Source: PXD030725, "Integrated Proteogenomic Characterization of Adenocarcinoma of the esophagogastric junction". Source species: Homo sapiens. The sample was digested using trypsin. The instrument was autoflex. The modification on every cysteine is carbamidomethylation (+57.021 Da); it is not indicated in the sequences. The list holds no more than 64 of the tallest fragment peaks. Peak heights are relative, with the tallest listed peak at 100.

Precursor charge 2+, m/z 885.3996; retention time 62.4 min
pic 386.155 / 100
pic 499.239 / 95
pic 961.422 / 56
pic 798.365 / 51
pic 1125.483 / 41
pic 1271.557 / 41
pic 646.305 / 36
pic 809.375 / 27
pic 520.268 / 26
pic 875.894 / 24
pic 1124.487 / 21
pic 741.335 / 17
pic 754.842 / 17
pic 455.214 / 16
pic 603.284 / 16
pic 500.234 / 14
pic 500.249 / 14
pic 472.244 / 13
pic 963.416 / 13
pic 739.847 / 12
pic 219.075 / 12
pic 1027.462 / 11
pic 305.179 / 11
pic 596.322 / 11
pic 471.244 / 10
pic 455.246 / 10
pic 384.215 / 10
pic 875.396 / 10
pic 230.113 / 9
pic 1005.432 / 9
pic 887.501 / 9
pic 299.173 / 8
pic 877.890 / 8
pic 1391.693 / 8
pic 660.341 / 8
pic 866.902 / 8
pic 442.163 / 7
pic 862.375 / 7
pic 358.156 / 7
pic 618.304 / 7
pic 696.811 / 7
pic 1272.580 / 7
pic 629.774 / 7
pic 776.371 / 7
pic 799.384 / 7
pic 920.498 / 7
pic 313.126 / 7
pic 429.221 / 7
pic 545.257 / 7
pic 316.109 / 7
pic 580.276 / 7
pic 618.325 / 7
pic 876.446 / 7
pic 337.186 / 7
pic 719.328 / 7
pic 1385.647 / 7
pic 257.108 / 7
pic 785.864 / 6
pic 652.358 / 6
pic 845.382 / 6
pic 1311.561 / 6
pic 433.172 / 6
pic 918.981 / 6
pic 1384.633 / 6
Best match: (+26)-TEEIFYYYDTNTGK, probability 90%
Modified residues: an acetaldehyde adduct on the N-terminus
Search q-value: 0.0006
Species: Homo sapiens
Precursor neutral mass: 1768.785 Da
Identified fragments:
y3: 305.179
y5: 520.268
y7: 798.365
y8: 961.422
y9: 1124.487
y10: 1271.557
y11: 1384.633
b3: 386.155
b4: 499.239
b5: 646.305
b6: 809.375
a3: 358.156
a4: 471.244
int. YYD: 442.163
y11 13C: 1385.647